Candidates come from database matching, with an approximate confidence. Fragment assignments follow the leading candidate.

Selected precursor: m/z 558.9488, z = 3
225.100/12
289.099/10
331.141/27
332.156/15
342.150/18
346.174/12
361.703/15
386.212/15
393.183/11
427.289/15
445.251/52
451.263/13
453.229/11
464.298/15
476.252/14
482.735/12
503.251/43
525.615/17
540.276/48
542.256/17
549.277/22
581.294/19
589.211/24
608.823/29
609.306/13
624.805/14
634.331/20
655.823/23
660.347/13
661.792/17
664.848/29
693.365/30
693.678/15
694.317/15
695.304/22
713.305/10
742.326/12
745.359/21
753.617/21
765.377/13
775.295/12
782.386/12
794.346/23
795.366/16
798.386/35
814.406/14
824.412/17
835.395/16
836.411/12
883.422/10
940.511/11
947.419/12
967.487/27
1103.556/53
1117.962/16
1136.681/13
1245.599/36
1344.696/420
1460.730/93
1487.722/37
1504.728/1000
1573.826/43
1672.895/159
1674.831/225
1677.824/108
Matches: no confident match

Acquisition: The sample was obtained from Mus musculus. Sample conditions: material: kidney. enzyme=trypsin. Which instrument? timsTOF Pro. Where isotope peaks gave a fragment's charge, it was converted to its singly charged m/z.